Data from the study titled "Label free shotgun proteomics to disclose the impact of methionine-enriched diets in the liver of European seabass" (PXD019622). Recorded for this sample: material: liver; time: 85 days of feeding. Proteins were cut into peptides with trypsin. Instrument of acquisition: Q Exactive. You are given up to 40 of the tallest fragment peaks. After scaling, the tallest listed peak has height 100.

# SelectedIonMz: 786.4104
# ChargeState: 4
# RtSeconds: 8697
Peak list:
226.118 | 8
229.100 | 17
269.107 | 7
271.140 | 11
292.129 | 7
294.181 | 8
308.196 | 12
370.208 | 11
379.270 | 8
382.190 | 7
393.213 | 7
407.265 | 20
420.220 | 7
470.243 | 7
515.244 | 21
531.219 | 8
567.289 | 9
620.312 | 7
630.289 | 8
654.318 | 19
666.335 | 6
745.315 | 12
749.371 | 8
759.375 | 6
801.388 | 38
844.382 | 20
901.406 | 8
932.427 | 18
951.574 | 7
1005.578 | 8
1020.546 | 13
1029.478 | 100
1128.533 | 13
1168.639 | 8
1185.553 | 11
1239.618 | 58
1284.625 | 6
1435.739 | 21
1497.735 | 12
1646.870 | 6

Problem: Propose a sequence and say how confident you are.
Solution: YTHEVDVGQVGVNVPIPVPLPMFSFTGSR
ID confidence: 90%
Runners-up: n/a

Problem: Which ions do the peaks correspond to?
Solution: 229.100 internal PM, 271.140 internal GVN, 294.181 internal PVP, 308.196 internal PIP, 370.208 internal VGVN, 407.265 internal VPIP, 420.220 y4, 531.219 b4, 567.289 y5, 620.312 y11^2, 630.289 b5, 654.318 y6, 745.315 b6, 749.371 b14^2, 801.388 y7, 844.382 b7, 901.406 b8, 932.427 y8, 1128.533 b10, 1185.553 b11, 1239.618 y11, 1284.625 b12, 1435.739 y13, 1497.735 b14

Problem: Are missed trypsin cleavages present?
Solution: No, none.

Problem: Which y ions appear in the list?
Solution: y4, y5, y6, y7, y8, y11 and y13.

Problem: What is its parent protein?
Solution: Methylmalonate-semialdehyde/malonate-semialdehyde dehydrogenase [acylating], mitochondrial (A0A8C4EXU7), residues 456 to 484; the same sequence is also encoded elsewhere (other genes: 4).

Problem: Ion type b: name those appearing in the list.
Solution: b4, b5, b6, b7, b8, b10, b11, b12 and b14.